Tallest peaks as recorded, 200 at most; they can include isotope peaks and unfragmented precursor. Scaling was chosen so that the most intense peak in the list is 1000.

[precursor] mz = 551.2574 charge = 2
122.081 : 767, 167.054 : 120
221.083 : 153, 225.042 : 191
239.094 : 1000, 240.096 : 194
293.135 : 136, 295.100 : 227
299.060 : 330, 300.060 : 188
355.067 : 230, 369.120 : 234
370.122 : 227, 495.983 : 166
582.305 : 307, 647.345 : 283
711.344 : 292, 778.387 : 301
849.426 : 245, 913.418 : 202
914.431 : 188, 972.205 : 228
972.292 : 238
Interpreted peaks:
582.31,y4
778.39,y6-CH4SO
711.34,y5
849.43,y7-CH4SO
913.42,y7
Leading candidate: STAMEFLM(ox)R (confidence 90%)
PTMs: oxidation on M8
Elemental formula: C46H76N12O15S2
Calculated mass: 1100.4995 Da
Precursor mass error: +0.7 ppm
Share of listed intensity explained: 21%
Cleavages seen: 3 of 8
Protein's organism: Spironucleus salmonicida

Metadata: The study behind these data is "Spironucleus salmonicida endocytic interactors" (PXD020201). Organism of origin: Spironucleus salmonicida. Experimental condition: extract: native anti-HA co-immunoprecipitation eluate. The proteins had been digested by trypsin. Data were collected on Orbitrap Fusion Lumos.